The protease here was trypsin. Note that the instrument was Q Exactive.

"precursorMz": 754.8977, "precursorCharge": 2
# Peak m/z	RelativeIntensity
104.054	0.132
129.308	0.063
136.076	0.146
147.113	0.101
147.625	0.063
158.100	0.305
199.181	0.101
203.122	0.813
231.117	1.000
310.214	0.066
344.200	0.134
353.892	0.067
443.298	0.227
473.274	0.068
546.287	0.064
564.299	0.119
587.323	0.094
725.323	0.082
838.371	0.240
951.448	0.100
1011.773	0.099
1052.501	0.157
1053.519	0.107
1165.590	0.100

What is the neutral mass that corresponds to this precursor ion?
1507.781 Da, calculated as (m/z − 1.00728) × 2.

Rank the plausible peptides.
MVILTLNC(+57.02)GSSSVK 99%

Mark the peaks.
147.113 (y1) | 564.299 (y6) | 838.371 (y8) | 951.448 (y9) | 1052.501 (y10) | 1165.590 (y11) | 231.117 (b2) | 344.200 (b3) | 546.287 (y6-H2O) | 203.122 (a2) | 104.054 (imm. M)

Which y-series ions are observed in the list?
y1, y6, y8, y9, y10 and y11.

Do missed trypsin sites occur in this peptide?
No, none.

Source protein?
Acetate kinase (ackA, A0AA87TG05, Treponema medium), residues 1 to 14.

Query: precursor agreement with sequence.
By calculation the m/z is 754.8942, which means an error of +4.6 ppm.